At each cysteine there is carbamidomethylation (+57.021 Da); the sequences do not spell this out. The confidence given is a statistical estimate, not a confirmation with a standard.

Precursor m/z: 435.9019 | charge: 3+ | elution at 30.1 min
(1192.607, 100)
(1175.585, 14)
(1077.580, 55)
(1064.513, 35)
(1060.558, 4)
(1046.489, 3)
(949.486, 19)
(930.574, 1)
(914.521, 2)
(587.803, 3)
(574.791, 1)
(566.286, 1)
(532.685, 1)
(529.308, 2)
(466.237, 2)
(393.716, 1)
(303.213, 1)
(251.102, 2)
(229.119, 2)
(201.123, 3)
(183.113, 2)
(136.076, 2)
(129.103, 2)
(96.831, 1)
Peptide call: IDYQRTPERK - very high, 99%
Modifications: none | Molecular formula: C56H92N18O18 | Calculated monoisotopic mass: 1304.6837 Da | Precursor error: +0.1 ppm | Backbone bonds with an ion: 5 of 9 | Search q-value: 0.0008 | Measured neutral mass: 1304.684 Da
Peak identities: 303.213 y2 | 529.308 y4 | 914.521 y7 | 1077.580 y8 | 1192.607 y9 | 229.119 b2 | 129.103 y1-H2O | 1060.558 y8-NH3 | 1175.585 y9-NH3 | 587.803 y9-H2O^2 | 201.123 a2 | 136.076 immonium Y

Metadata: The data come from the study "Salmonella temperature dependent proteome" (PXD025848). In terms of species, the sample is from Salmonella enterica subsp. enterica serovar Typhimurium str. 14028S. The study examines how Salmonella Typhimurium adapts its proteome to growth outside the host, combining nutrient-rich (LB) or minimal (PCN) medium with growth temperatures from 8 °C to 37 °C. Whole-cell lysates of wild-type cultures at late-log phase were analysed by label-free quantification, with three biological replicates per condition. Each lower temperature was compared with 37 °C in the same medium. Recorded for this sample: strain: 14028s (NCTC 12023); genotype: wild type; material: whole cell lysate; treatment: growth temperature 20 °C; medium: LB medium. Protease used: trypsin. The instrument in this experiment was Q Exactive.